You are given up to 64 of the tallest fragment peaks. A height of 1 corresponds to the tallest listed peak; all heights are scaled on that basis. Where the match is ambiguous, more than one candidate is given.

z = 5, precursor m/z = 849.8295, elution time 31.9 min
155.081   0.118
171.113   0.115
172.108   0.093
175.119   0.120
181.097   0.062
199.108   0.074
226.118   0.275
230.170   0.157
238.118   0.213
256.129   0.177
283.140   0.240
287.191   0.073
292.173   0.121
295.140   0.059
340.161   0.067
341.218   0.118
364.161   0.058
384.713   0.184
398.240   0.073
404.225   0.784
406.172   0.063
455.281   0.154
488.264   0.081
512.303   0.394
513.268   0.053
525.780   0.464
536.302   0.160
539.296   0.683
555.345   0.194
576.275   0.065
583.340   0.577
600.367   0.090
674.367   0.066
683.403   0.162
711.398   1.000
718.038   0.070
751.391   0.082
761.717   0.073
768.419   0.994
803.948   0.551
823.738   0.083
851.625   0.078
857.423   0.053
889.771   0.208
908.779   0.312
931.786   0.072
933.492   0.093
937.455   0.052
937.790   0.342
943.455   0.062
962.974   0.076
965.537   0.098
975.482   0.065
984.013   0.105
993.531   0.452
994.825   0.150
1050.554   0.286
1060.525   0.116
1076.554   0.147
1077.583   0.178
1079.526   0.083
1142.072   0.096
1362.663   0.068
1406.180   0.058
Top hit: no confident match
Neutral mass: 4244.111 Da

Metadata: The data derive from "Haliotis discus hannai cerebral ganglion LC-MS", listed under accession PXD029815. Organism: Haliotis discus hannai. Experimental condition: run type: fraction series; material: cerebral ganglion; time of day: 00:00 (group D) and 12:00 (group L) mixed in TMT set. The enzyme used for digestion was trypsin. Instrument used: LTQ FT. Fragmentation used: HCD.